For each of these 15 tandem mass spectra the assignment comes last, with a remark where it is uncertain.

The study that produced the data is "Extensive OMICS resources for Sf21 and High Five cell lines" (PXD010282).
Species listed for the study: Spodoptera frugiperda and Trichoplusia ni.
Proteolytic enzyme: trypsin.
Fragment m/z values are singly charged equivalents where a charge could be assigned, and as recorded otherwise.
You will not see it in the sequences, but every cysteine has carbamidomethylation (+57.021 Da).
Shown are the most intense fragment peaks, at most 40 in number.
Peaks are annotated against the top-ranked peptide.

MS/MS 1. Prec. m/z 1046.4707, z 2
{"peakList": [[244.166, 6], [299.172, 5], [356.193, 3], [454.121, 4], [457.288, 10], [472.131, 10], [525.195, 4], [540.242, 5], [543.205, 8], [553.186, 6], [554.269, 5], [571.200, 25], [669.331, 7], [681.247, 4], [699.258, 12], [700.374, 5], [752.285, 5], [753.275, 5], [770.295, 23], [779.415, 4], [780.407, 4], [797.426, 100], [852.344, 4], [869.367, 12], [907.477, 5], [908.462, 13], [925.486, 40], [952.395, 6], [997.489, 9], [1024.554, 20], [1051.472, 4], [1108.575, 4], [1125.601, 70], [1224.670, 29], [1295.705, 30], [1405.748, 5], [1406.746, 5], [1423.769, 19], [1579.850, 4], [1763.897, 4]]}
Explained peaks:
m/z 797.43: y8
m/z 1125.60: y11
m/z 925.49: y9
m/z 1295.71: y13
m/z 1224.67: y12
m/z 571.20: b6-98
m/z 770.30: b8-98
m/z 1024.55: y10
m/z 1423.77: y14
m/z 908.46: y9-17
m/z 699.26: b7-98
m/z 869.37: b9-98
m/z 457.29: y4
m/z 472.13: b5-98
m/z 997.49: parent-98^2+
m/z 244.17: y2
m/z 1406.75: y14-17
m/z 700.37: y7
m/z 907.48: y9-18
m/z 554.27: int(PGGEGR)
m/z 1405.75: y14-18
m/z 299.17: int(VQA)
m/z 1763.90: y18-98
m/z 1108.58: y11-17
m/z 780.41: y8-17
m/z 779.42: y8-18
m/z 1579.85: y16
m/z 356.19: int(GVQA)
Rank 1: DDS[Phospho]DGVQAVTVQPGGEGRPK 0.90
Error: -0.1 ppm | Matched intensity: 89% | Stretches of unproven order: D1-D4, G5-V6, G14-E16, G17-R18, P19-K20

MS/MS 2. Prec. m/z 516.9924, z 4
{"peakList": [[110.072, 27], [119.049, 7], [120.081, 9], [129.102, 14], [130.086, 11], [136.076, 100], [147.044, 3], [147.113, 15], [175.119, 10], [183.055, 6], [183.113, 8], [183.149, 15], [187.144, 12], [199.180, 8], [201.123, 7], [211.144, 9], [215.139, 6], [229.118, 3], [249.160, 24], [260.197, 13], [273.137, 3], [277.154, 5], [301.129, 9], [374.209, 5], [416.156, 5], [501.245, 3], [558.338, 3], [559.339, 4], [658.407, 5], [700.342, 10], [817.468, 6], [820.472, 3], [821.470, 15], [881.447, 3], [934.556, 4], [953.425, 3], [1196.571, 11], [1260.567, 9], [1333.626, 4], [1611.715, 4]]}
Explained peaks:
m/z 136.08: immonium Y
m/z 110.07: immonium H
m/z 249.16: a2
m/z 147.11: y1
m/z 129.10: y1-18
m/z 260.20: y2
m/z 130.09: y1-17
m/z 1196.57: y10-64
m/z 301.13: int(YH)
m/z 1260.57: y10
m/z 201.12: int(LD-28)
m/z 416.16: int(DYH)
m/z 277.15: b2
m/z 1333.63: y11-64
m/z 1611.72: y13-64
m/z 229.12: int(LD)
m/z 273.14: int(YH-28)
m/z 881.45: y8-64
Rank 1: YLLDYHPW[Dioxidation]HM[Oxidation]SNAELK 0.35 / other 0.65

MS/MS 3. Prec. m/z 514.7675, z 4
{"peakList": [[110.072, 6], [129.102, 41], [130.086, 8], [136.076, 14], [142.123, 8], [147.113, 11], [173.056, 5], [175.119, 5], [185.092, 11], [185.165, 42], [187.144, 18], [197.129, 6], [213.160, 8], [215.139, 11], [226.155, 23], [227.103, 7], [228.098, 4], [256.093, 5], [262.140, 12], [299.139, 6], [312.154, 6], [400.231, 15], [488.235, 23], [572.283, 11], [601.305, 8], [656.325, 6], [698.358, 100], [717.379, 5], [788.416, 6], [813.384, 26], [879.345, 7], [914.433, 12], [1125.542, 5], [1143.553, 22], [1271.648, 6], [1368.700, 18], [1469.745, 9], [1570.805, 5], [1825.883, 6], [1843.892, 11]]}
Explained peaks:
m/z 185.17: a2
m/z 129.10: y1-18
m/z 488.24: y4
m/z 1143.55: y10
m/z 1368.70: y12
m/z 262.14: y2
m/z 1843.89: y17
m/z 572.28: y10^2+
m/z 147.11: y1
m/z 1469.75: y13
m/z 130.09: y1-17
m/z 213.16: b2
m/z 788.42: y7
m/z 656.33: int(PEEATK)
m/z 1825.88: y17-18
m/z 1271.65: y11
m/z 1125.54: y10-18
m/z 717.38: y6
m/z 1570.81: y14
Rank 1: IVN[Deamidated]GTTTPKPEEATKPEDK 0.90
Error: +1.8 ppm | Matched intensity: 46% | Stretches of unproven order: I1-V2, N3-T5, P10-E12, T14-K15, P16-E17

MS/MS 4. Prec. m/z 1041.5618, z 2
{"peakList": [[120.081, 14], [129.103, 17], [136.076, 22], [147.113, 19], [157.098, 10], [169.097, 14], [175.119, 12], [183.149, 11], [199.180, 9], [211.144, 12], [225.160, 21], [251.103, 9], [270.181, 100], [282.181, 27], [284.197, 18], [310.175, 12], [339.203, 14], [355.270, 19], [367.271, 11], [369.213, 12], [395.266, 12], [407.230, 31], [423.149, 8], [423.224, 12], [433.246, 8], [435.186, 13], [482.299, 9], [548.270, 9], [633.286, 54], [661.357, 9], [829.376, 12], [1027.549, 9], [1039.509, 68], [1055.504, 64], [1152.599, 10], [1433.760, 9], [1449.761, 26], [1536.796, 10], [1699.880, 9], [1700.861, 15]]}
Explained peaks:
m/z 270.18: b3
m/z 1039.51: y9
m/z 633.29: int(PISGYD)
m/z 407.23: y3
m/z 1449.76: y13
m/z 136.08: immonium Y
m/z 147.11: y1
m/z 284.20: int(GII)
m/z 129.10: a2
m/z 435.19: int(YSP[Oxidation]A)
m/z 829.38: y7
m/z 395.27: int(ALIP)
m/z 310.18: y2
m/z 211.14: int(IP)
m/z 183.15: int(IP-28)
m/z 1536.80: y14
m/z 1152.60: y10
m/z 157.10: b2
m/z 251.10: int(YS)
m/z 1699.88: y15
m/z 423.15: int(SGYD)
Rank 1: VGIIYSP[Oxidation]ALIPISGYDPYK 0.70 / other 0.30

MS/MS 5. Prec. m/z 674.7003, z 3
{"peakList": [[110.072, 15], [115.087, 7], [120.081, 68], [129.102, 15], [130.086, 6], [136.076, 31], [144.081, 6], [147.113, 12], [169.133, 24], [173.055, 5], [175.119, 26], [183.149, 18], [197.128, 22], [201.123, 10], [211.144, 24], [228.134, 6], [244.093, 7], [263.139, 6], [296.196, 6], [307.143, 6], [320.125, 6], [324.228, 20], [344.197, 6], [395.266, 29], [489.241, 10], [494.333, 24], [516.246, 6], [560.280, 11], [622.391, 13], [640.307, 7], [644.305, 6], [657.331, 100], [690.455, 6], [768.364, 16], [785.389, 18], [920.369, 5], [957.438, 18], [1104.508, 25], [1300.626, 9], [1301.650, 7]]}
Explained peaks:
m/z 657.33: y6
m/z 120.08: immonium F
m/z 395.27: int(PLLA)
m/z 175.12: y1
m/z 1104.51: y10
m/z 211.14: int(PL)
m/z 169.13: int(VP-28)
m/z 494.33: int(PLLAV)
m/z 197.13: int(VP)
m/z 324.23: int(PLL)
m/z 785.39: y7
m/z 183.15: int(PL-28)
m/z 957.44: y9
m/z 768.36: y7-17
m/z 622.39: b7
m/z 560.28: y5
m/z 489.24: y4
m/z 1300.63: y12
m/z 640.31: y6-17
m/z 244.09: int(DQ)
m/z 296.20: int(VPV)
m/z 516.25: int(PVFGD)
m/z 228.13: b3
m/z 320.13: int(FGD)
m/z 644.31: int(PVFGDQ)
m/z 344.20: int(PVF)
m/z 173.06: int(GD)
Rank 1: AGVPLLAVPVFGDQPANAER via the M+1 peak 0.99
Matched intensity: 80% | Stretches of unproven order: A1-V3, P4-A7, P9-V10, G12-D13, N17-E19

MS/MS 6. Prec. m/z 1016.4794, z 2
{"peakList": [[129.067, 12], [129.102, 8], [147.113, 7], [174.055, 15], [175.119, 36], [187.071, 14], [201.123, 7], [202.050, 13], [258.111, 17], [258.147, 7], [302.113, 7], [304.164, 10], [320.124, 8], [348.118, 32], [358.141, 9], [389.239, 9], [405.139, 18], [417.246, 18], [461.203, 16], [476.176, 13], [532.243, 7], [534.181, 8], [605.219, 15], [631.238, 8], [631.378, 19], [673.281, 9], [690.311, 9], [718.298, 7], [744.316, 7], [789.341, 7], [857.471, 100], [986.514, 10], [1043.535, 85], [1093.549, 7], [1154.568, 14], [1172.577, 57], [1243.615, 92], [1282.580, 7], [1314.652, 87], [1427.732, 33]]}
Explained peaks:
m/z 857.47: y7
m/z 1243.62: y11
m/z 1314.65: y12
m/z 1043.54: y9
m/z 1172.58: y10
m/z 175.12: y1
m/z 1427.73: y13
m/z 348.12: int(EW[Dioxidation])
m/z 631.38: y5
m/z 417.25: y3
m/z 405.14: int(GEW[Dioxidation])
m/z 258.11: b3
m/z 461.20: int(W[Dioxidation]EL)
m/z 605.22: b5
m/z 187.07: int(GE)
m/z 1154.57: y10-18
m/z 476.18: b4
m/z 129.07: b2
m/z 986.51: y8
m/z 304.16: y2
m/z 690.31: a6
m/z 320.12: int(EW[Dioxidation]-28)
m/z 534.18: int(GEW[Dioxidation]E)
m/z 532.24: int(W[Dioxidation]ELA)
m/z 718.30: b6
m/z 789.34: b7
Rank 1: AGEW[Dioxidation]ELAAEGEPETILER 0.90
Error: +0.5 ppm | Matched intensity: 86% | Stretches of unproven order: A1-G2, P12-E13, T14-I15

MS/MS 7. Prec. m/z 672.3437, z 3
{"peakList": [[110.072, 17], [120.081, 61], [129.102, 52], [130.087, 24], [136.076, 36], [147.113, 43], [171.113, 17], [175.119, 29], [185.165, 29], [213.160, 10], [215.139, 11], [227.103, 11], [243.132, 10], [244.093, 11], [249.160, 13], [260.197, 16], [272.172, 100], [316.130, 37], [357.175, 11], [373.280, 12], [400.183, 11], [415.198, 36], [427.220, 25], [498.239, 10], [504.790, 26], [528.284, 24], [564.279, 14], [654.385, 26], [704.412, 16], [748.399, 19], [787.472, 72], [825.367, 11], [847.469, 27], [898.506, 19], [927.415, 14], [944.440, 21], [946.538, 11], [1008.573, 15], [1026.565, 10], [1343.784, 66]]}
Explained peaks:
m/z 787.47: y6
m/z 120.08: immonium F
m/z 129.10: y1-18
m/z 147.11: y1
m/z 415.20: int(PW[Dioxidation]V)
m/z 528.28: int(PW[Dioxidation]VL)
m/z 130.09: y1-17
m/z 898.51: y7-17
m/z 171.11: b2
m/z 110.07: immonium H
m/z 260.20: y2
m/z 373.28: y3
m/z 825.37: b7
m/z 1026.57: y8-17
Rank 1: LGNQHM[Oxidation]QFQQPW[Dioxidation]VLLK 0.40 / other 0.60

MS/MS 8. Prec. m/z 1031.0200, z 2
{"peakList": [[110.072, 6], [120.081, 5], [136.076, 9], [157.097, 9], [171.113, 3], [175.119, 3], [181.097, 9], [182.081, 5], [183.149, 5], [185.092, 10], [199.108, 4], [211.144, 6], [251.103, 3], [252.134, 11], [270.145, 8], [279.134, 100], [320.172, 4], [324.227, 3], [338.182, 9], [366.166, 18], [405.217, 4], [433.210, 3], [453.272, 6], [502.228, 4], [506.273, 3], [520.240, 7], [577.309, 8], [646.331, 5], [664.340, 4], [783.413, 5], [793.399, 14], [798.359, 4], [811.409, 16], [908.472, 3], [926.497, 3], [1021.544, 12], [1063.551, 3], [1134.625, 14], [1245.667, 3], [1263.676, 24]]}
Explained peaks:
m/z 279.13: y2
m/z 1263.68: b12
m/z 366.17: y3
m/z 811.41: b8
m/z 793.40: b8-18
m/z 1134.63: b11
m/z 1021.54: b10
m/z 252.13: int(PTA-18)
m/z 185.09: int(SP)
m/z 181.10: int(PT-18)
m/z 136.08: immonium Y
m/z 157.10: int(SP-28)
m/z 338.18: b3
m/z 577.31: b6
m/z 270.15: int(PTA)
m/z 520.24: int(PTAYS)
m/z 110.07: immonium H
m/z 453.27: int(PLLE)
m/z 211.14: int(PL)
m/z 183.15: int(PL-28)
m/z 182.08: y1
m/z 783.41: a8
m/z 646.33: b7-18
m/z 120.08: immonium F
m/z 199.11: int(PT)
m/z 320.17: b3-18
m/z 664.34: b7
m/z 798.36: y7
m/z 433.21: int(PTAY)
m/z 171.11: int(PT-28)
m/z 324.23: int(PLL)
m/z 251.10: int(YS)
m/z 1245.67: b12-18
m/z 908.47: b9
m/z 506.27: b5
Rank 1: LSHPAASFPLLEPTAYSPY 0.99
Error: -0.0 ppm | Matched intensity: 95% | Cleavage: one end was not made by the enzyme | Stretches of unproven order: L1-H3, P4-A5, P13-Y16

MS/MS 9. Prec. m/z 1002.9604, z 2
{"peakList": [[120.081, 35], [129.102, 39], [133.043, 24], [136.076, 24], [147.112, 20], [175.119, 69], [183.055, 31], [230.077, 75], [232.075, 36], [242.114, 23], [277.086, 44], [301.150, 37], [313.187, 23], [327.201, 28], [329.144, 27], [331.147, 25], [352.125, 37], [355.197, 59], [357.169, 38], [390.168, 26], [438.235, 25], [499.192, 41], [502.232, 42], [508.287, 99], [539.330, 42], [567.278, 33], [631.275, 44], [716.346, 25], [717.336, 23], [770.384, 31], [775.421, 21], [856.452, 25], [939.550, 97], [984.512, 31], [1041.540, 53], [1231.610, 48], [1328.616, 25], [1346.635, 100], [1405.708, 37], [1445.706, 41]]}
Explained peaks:
m/z 1346.64: y11
m/z 508.29: y4
m/z 230.08: b3
m/z 175.12: y1
m/z 1041.54: y9
m/z 1231.61: y10
m/z 1445.71: y12
m/z 301.15: a4
m/z 232.08: int(CA)
m/z 120.08: immonium F
m/z 770.38: y6
m/z 984.51: y8
m/z 329.14: b4
m/z 1328.62: y11-18
m/z 133.04: immonium C(cam)
m/z 136.08: immonium Y
Rank 1: DGGVCAVDW[Trp->Kynurenin]GTIFDYGLR 0.90
Error: +0.8 ppm | Matched intensity: 47% | Stretches of unproven order: D1-G3, C5-A6, T11-I12, F13-D14, Y15-L17

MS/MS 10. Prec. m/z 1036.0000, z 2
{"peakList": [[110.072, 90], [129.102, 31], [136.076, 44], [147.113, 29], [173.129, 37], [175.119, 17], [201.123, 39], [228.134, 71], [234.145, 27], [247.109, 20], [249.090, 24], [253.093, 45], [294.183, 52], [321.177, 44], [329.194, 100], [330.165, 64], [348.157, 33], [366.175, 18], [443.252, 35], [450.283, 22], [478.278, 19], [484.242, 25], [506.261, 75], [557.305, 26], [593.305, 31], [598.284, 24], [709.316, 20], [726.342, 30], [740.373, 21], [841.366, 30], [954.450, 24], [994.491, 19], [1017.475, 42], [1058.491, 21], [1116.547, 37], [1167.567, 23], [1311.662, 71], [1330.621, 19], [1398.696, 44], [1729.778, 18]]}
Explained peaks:
m/z 110.07: immonium H
m/z 228.13: b2
m/z 253.09: int(HD)
m/z 136.08: immonium Y
m/z 321.18: y3
m/z 1017.48: b8
m/z 1116.55: b9
m/z 129.10: y1-18
m/z 593.31: b5
m/z 841.37: y7
m/z 726.34: y6
m/z 147.11: y1
m/z 234.15: y2
m/z 484.24: y4
m/z 954.45: y8
m/z 598.28: y5
m/z 1167.57: y10
m/z 450.28: a4
m/z 740.37: b6
m/z 709.32: y6-17
m/z 478.28: b4
m/z 1330.62: y11
m/z 1729.78: y14
m/z 366.18: int(IHD)
Rank 1: INIHDFYNVLDQNYSSK via the M+1 peak 0.99
Matched intensity: 54% | Stretches of unproven order: I1-N2

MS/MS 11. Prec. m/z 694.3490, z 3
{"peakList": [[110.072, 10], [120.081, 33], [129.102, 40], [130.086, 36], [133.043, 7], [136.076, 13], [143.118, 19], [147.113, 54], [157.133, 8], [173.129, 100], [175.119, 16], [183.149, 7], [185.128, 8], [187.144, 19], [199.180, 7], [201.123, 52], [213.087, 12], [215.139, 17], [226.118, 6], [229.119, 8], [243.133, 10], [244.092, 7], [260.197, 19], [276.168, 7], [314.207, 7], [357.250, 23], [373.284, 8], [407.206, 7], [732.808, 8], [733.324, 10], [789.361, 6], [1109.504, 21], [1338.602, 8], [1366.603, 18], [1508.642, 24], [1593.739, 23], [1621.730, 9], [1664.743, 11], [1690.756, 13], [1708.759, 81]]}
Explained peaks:
m/z 173.13: a2
m/z 1708.76: b15
m/z 147.11: y1
m/z 201.12: b2
m/z 129.10: y1-18
m/z 130.09: y1-17
m/z 1593.74: b14
m/z 1109.50: b10
m/z 260.20: y2
m/z 187.14: y3^2+
m/z 1366.60: b12
m/z 215.14: int(TI)
m/z 1690.76: b15-18
m/z 213.09: int(PD)
m/z 1338.60: a12
m/z 373.28: y3
m/z 229.12: int(EV)
m/z 244.09: int(DQ)
m/z 314.21: b3
Rank 1: SLLETITTPDQEVQDLLK + a calcium ion in place of two protons (+37.947 Da) (site open) 0.40 / other 0.60

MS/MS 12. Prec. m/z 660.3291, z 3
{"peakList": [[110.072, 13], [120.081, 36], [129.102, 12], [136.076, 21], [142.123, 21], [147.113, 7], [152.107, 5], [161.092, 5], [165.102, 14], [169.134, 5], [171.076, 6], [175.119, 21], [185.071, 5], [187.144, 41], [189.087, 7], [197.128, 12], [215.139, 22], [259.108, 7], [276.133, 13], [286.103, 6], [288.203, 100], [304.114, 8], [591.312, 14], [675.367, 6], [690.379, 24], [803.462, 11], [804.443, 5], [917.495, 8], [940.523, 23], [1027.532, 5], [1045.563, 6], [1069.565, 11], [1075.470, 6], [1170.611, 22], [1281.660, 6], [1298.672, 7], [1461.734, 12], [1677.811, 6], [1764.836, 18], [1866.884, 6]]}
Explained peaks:
m/z 288.20: y2
m/z 187.14: a2
m/z 690.38: y6
m/z 940.52: y8
m/z 215.14: b2
m/z 1170.61: y10
m/z 136.08: immonium Y
m/z 175.12: y1
m/z 1764.84: y15
m/z 591.31: y5
m/z 110.07: immonium H
m/z 1461.73: y12
m/z 197.13: b2-18
m/z 1069.57: y9
m/z 803.46: y7
m/z 304.11: int(STD)
m/z 189.09: int(TS)
m/z 1298.67: y11
m/z 171.08: int(TS-18)
m/z 286.10: int(STD-18)
m/z 1677.81: y14
m/z 161.09: int(TS-28)
Rank 1: ITSTDYQTEHIVSTDIR 0.99
Error: +0.6 ppm | Matched intensity: 70% | Cleavage: one end was not made by the enzyme | Stretches of unproven order: I1-T2, T4-D5, S13-D15

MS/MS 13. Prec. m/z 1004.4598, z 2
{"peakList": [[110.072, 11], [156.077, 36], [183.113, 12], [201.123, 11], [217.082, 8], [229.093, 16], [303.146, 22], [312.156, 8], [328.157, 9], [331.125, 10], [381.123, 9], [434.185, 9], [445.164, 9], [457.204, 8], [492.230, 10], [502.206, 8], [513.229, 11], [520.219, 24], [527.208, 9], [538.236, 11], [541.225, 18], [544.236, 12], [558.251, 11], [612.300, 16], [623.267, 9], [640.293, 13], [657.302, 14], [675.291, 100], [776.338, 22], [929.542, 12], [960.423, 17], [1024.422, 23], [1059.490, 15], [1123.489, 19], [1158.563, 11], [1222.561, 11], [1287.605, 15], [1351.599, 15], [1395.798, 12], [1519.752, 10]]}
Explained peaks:
m/z 675.29: y6
m/z 156.08: y1
m/z 520.22: int(PGSMF)
m/z 1024.42: y9
m/z 776.34: y7
m/z 303.15: y2
m/z 1123.49: y10
m/z 541.23: b5-17
m/z 960.42: y9-64
m/z 229.09: int(NN)
m/z 1059.49: y10-64
m/z 1351.60: y12
m/z 1287.61: y12-64
m/z 640.29: b6-17
m/z 183.11: b2-18
m/z 1222.56: y11
m/z 110.07: immonium H
m/z 201.12: b2
m/z 1158.56: y11-64
m/z 558.25: b5
m/z 331.13: int(SEN)
m/z 445.16: int(SENN)
m/z 434.19: y3
m/z 457.20: int(ENNV)
m/z 312.16: b3-18
m/z 217.08: int(SE)
Rank 1: LSENNVEVVTM[Oxidation]TPGSMFH 0.99
Error: -1.4 ppm | Matched intensity: 76% | Cleavage: one end was not made by the enzyme | Stretches of unproven order: L1-S2, E3-N5, T10-M11, P13-S15

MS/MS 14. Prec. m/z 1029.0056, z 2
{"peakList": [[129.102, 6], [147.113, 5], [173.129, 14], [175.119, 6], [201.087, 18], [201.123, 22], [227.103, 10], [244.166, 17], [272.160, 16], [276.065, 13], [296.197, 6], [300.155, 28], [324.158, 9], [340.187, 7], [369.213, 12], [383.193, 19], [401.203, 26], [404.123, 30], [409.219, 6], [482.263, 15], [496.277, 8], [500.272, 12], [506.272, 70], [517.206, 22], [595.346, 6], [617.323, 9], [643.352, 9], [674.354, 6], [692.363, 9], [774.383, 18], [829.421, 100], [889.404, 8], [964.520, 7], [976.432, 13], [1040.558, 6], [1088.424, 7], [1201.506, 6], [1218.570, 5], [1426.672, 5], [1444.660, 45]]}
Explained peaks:
m/z 1444.66: y12
m/z 300.16: int(VAE)
m/z 401.20: b4
m/z 201.12: b2
m/z 383.19: b4-18
m/z 774.38: y6
m/z 244.17: y2
m/z 272.16: b3
m/z 482.26: b5-18
m/z 173.13: a2
m/z 976.43: y8
m/z 500.27: b5
m/z 889.40: y7
m/z 340.19: int(LPE)
m/z 129.10: y1-18
m/z 595.35: b6-18
m/z 1218.57: y10
m/z 147.11: y1
Rank 1: TVAEVLPELESN[Deamidated]CEQLPK 0.98
Error: -3.3 ppm | Matched intensity: 43% | Stretches of unproven order: T1-V2, P7-E8, L9-E10, C13-L16

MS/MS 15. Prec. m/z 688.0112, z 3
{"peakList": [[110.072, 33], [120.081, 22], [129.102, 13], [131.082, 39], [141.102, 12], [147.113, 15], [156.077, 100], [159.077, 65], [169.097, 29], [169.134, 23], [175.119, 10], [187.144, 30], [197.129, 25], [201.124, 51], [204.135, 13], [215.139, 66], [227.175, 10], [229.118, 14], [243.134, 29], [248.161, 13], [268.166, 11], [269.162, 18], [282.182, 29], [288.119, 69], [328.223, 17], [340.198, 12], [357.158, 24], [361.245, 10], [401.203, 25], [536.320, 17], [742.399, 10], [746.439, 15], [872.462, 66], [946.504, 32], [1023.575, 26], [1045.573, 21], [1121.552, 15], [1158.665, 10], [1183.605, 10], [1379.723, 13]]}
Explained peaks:
m/z 156.08: y1
m/z 288.12: b3
m/z 215.14: int(EL-28)
m/z 159.08: b2
m/z 131.08: a2
m/z 110.07: immonium H
m/z 282.18: int(LAP)
m/z 169.10: int(AP)
m/z 243.13: int(EL)
m/z 1023.58: y10-98
m/z 197.13: int(PV)
m/z 401.20: b4
m/z 357.16: int(PVC)
m/z 169.13: int(PV-28)
m/z 269.16: y2
m/z 536.32: y5
m/z 1121.55: y10
m/z 1379.72: y13-98
m/z 141.10: int(AP-28)
m/z 340.20: y3
m/z 268.17: int(APV)
m/z 742.40: y7-98
m/z 227.18: int(LL)
m/z 1183.61: y11-98
Rank 1: SAELLAPVCPLAHS[Phospho]PVAIH 0.98
Error: -0.0 ppm | Matched intensity: 67% | Stretches of unproven order: S1-A2, L5-C9, P10-S14, P15-V16